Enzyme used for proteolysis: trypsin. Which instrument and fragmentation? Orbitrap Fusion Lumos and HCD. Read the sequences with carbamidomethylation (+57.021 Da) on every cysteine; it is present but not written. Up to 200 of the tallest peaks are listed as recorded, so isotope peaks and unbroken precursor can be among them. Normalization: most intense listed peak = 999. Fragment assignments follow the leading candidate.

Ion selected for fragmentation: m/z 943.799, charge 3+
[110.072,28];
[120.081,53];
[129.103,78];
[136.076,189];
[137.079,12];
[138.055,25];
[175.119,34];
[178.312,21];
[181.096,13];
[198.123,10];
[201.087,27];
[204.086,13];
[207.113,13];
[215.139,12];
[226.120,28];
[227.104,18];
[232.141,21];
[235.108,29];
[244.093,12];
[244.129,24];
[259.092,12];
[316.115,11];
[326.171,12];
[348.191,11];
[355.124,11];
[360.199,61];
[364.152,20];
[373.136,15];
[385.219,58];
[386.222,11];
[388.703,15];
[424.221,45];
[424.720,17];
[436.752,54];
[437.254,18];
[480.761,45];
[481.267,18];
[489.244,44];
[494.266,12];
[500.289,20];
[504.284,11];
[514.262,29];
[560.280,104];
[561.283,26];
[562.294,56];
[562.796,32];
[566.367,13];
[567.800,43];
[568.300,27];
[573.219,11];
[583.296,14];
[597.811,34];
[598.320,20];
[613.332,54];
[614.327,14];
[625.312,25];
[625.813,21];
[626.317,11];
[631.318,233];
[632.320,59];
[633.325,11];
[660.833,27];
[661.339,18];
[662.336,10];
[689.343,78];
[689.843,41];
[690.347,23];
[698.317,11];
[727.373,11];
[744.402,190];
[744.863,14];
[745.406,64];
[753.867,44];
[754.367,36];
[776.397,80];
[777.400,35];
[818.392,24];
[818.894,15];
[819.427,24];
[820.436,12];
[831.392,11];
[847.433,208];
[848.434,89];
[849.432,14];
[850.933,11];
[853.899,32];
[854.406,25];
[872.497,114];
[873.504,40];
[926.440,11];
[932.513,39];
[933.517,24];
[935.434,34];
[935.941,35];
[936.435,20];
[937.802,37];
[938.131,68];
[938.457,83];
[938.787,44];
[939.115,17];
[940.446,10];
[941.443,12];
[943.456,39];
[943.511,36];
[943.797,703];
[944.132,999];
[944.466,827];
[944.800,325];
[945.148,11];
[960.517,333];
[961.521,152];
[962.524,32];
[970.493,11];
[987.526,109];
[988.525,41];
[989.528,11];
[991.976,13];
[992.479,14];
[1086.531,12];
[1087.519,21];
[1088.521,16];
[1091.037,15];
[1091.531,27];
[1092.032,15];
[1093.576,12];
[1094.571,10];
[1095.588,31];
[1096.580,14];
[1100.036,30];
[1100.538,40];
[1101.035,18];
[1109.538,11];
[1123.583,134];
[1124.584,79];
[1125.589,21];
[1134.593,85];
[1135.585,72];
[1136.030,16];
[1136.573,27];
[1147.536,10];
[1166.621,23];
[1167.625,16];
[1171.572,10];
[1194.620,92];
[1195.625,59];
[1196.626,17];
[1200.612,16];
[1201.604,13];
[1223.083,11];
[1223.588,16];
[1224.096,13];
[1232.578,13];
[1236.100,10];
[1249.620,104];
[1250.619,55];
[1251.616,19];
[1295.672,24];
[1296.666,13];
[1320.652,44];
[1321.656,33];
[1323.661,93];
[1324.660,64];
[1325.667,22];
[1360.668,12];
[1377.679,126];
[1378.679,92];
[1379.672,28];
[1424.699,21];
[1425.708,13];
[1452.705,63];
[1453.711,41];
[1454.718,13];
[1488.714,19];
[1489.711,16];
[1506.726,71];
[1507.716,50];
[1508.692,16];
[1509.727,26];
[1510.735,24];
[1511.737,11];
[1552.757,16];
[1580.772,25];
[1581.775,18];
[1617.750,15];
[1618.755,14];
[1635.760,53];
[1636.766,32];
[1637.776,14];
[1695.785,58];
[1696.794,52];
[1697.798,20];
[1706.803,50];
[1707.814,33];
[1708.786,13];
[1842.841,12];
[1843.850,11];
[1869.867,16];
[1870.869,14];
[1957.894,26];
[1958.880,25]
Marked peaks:
175.119  y(1)
232.141  y(2)
360.199  y(3)
489.244  y(4)
560.280  y(5)
631.318  y(6)
744.402  y(7)
872.497  y(8)
436.752  y(8)^2
987.526  y(9)
494.266  y(9)^2
1134.593  y(10)
567.800  y(10)^2
1249.620  y(11)
625.312  y(11)^2
1320.652  y(12)
660.833  y(12)^2
1377.679  y(13)
689.343  y(13)^2
1506.726  y(14)
753.867  y(14)^2
1635.760  y(15)
818.392  y(15)^2
1706.803  y(16)
853.899  y(16)^2
1869.867  y(17)
935.434  y(17)^2
991.976  y(18)^2
1223.083  y(22)^2
385.219  b(3)
514.262  b(4)
613.332  b(5)
776.397  b(6)
388.703  b(6)^2
847.433  b(7)
424.221  b(7)^2
960.517  b(8)
480.761  b(8)^2
1123.583  b(9)
562.294  b(9)^2
1194.620  b(10)
597.811  b(10)^2
1323.661  b(11)
1452.705  b(12)
1509.727  b(13)
1580.772  b(14)
1695.785  b(15)
1842.841  b(16)
1957.894  b(17)
1100.036  b(19)^2
727.373  y(7)-17
970.493  y(9)-17
1488.714  y(14)-18
744.863  y(14)-18^2
1617.750  y(15)-18
926.440  y(17)-18^2
1091.037  b(19)-18^2
1091.531  b(19)-17^2
1095.588  a(9)
1166.621  a(10)
1295.672  a(11)
937.802  prec-18^3
943.797  prec^3
201.087  internal-AE
207.113  internal-YA-28
235.108  internal-YA
244.093  internal-GAD
244.129  internal-DK
259.092  internal-EE
316.115  internal-EEG
348.191  internal-YAL
364.152  internal-YAE
373.136  internal-EGAD
504.284  internal-FDKL
120.081  F immonium
136.076  Y immonium
137.079  Y immonium+i
386.222  b(3)+i
424.720  b(7)^2+i
437.254  y(8)^2+i
561.283  y(5)+i
562.796  b(9)^2+i
568.300  y(10)^2+i
625.813  y(11)^2+i
626.317  y(11)^2+2i
632.320  y(6)+i
633.325  y(6)+2i
661.339  y(12)^2+i
689.843  y(13)^2+i
690.347  y(13)^2+2i
745.406  y(7)+i
754.367  y(14)^2+i
777.400  b(6)+i
818.894  y(15)^2+i
848.434  b(7)+i
849.432  b(7)+2i
854.406  y(16)^2+i
873.504  y(8)+i
935.941  y(17)^2+i
936.435  y(17)^2+2i
938.131  prec-18^3+i
938.457  prec-18^3+2i
938.787  prec-18^3+3i
944.132  prec^3+i
944.466  prec^3+2i
944.800  prec^3+3i
961.521  b(8)+i
962.524  b(8)+2i
988.525  y(9)+i
989.528  y(9)+2i
992.479  y(18)^2+i
1092.032  b(19)-17^2+i
1100.538  b(19)^2+i
1101.035  b(19)^2+2i
1124.584  b(9)+i
1125.589  b(9)+2i
1167.625  a(10)+i
1195.625  b(10)+i
1196.626  b(10)+2i
1223.588  y(22)^2+i
1224.096  y(22)^2+2i
1250.619  y(11)+i
1251.616  y(11)+2i
1296.666  a(11)+i
1321.656  y(12)+i
1324.660  b(11)+i
1325.667  b(11)+2i
1378.679  y(13)+i
1379.672  y(13)+2i
1453.711  b(12)+i
1454.718  b(12)+2i
1489.711  y(14)-18+i
1507.716  y(14)+i
1510.735  b(13)+i
1511.737  b(13)+2i
1581.775  b(14)+i
1618.755  y(15)-18+i
1636.766  y(15)+i
1637.776  y(15)+2i
1696.794  b(15)+i
1697.798  b(15)+2i
1707.814  y(16)+i
1843.850  b(16)+i
1870.869  y(17)+i
Rank 1: RLDEVYALYAEEGADFDKLAAEQGR (99%)
Elemental formula: C124H189N33O43 | Cleavages seen: 22 of 24 | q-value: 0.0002 | Observed mass: 2828.375 Da | Residues the ladder does not order: R1-D3